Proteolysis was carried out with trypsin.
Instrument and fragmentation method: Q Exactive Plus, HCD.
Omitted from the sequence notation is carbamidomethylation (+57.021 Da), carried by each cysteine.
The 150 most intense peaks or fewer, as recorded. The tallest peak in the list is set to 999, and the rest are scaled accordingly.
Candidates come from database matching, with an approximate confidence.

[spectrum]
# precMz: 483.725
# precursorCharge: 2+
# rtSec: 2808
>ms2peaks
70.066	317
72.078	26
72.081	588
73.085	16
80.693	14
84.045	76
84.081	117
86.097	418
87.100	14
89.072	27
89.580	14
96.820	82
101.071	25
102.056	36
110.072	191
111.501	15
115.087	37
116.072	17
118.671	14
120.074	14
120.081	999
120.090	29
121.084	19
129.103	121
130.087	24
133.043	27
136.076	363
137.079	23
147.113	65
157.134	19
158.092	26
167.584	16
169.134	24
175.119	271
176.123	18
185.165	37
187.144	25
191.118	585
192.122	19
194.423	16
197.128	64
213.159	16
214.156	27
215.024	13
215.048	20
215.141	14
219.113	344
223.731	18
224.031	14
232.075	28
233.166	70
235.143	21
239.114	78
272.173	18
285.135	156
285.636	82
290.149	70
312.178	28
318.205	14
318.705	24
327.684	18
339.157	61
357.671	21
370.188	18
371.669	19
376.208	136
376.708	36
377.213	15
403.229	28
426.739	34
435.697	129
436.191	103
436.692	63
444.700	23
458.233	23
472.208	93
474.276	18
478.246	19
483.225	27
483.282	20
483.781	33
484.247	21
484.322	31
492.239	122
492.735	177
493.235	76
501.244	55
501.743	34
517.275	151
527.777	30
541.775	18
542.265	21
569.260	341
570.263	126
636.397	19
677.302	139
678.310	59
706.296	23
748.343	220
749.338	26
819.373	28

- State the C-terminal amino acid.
  It is arginine (R).

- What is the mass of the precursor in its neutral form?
  965.435 Da, calculated as (m/z − 1.00728) × 2.

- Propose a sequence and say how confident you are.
  FAACNLDR
Confidence in the match: 99%
Other possibilities: none in contention

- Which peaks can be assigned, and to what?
  * 175.119 = y_1
* 403.229 = y_3
* 517.275 = y_4
* 339.157 = y_5++
* 748.343 = y_6
* 819.373 = y_7
* 219.113 = b_2
* 290.149 = b_3
* 677.302 = b_6
* 158.092 = y_1-NH3
* 191.118 = a_2
* 232.075 = internal AC
* 86.097 = imm(L/I)
* 120.081 = imm(F)
* 133.043 = imm(C(cam))
* 87.100 = imm(L/I) isotope
* 121.084 = imm(F) isotope
* 176.123 = y_1 isotope
* 192.122 = a_2 isotope
* 678.310 = b_6 isotope